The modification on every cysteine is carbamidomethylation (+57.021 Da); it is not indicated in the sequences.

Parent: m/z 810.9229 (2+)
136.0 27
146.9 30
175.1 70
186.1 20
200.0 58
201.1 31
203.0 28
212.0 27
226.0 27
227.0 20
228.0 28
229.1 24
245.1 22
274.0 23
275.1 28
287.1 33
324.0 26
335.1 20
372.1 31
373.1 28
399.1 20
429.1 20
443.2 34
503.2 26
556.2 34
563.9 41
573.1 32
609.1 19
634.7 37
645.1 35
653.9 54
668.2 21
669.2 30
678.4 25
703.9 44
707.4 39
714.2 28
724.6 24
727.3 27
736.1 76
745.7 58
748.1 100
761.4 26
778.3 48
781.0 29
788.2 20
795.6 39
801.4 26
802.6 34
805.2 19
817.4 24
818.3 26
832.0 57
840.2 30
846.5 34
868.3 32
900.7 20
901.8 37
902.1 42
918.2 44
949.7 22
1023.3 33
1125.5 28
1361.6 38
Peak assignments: 146.9 -> y1 +K, 275.1 -> y2 +Q, 372.1 -> y3 +P, 443.2 -> y4 +A, 817.4 -> y8, 228.0 -> b2 +NL, 556.2 -> b5 +QAE, 200.0 -> a2, 399.1 -> a4, 918.2 -> y9 or b9
Best match: NLQAEFTGGIFAPQK (confident)
Elemental formula: C74H113N19O22; Monoisotopic mass: 1619.8308 Da; Error: +0.3 ppm; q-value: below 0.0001; Measured neutral mass: 1619.831 Da

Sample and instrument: Species: Trichodesmium erythraeum IMS101. The protein sample was treated with trypsin for digestion. Tandem mass spectra were obtained on Orbitrap Fusion. Fragment tolerance: 0.5 m/z.